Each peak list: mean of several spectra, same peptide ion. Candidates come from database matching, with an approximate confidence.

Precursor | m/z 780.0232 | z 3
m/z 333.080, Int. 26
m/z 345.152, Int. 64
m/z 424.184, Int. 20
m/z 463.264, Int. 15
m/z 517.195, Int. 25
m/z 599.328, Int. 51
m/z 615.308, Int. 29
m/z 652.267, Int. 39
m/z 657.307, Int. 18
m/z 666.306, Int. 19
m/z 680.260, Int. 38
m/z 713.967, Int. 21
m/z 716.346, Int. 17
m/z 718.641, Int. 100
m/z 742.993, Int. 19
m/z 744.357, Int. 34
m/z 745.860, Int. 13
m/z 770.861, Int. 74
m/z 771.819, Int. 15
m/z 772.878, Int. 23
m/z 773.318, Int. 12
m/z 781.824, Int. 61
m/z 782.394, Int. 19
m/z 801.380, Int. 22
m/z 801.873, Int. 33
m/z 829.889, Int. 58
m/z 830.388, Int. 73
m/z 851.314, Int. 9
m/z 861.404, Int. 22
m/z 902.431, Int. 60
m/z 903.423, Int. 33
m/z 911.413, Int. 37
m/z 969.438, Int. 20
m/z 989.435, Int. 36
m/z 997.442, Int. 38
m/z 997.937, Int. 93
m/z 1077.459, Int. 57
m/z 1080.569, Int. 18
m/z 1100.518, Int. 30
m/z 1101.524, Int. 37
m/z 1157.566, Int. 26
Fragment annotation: y20+++ = 718.641, y16++ isotope = 830.388, b3 = 345.152, y17-H2O++ = 902.431, y16++ = 829.889, y20++ = 1077.459, y5 = 599.328, a6 = 652.267, b6 = 680.260, y19++ = 997.442, y17++ = 911.413, b19++ = 989.435, y14++ = 744.357, y15++ isotope = 801.873, y10 = 1157.566, int. C[+57.0215]GD = 333.080, b5 = 517.195, y15++ = 801.380, b8 = 851.314
Likeliest peptide: LAC[+57.0215]GDYGNGAMAETSQIHTSVR (strong, 90%)
PTMs: carbamidomethylation on C3
Chemical formula: C95H152N30O35S2
Calculated monoisotopic mass: 2337.0478 Da
Share of listed intensity explained: 57%
Backbone bonds with an ion: 9 of 21

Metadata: Sample species: Zea mays. Which fragmentation method? CID.